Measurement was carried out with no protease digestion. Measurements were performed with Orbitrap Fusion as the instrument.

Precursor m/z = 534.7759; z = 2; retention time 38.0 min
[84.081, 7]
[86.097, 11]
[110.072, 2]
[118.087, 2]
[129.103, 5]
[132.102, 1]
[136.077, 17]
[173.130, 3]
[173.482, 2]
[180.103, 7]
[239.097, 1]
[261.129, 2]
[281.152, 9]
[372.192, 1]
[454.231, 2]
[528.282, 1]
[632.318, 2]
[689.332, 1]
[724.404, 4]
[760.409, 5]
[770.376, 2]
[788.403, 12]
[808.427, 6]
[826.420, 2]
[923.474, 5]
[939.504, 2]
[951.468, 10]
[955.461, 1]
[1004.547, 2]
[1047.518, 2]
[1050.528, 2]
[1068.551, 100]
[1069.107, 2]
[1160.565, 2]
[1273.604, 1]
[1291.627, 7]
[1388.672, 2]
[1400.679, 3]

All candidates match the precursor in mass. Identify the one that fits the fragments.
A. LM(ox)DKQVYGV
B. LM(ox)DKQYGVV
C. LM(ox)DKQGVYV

Candidate C. Tally of matched b and y ions: 6 for A, 6 for B and 9 for C.

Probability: 0.99
Assigned peaks: 84.081 (imm K-NH3), 86.097 (imm L/I), 118.087 (y(1)), 136.077 (imm Y), 261.129 (b(2)), 281.152 (y(2)), 372.192 (int(DKQ)), 632.318 (b(5)), 689.332 (b(6)), 724.404 (b(7)-CH4SO), 760.409 (a(7)), 788.403 (b(7)), 808.427 (y(7)), 923.474 (a(8)), 951.468 (b(8)), 955.461 (y(8)), 1068.551 (precursor)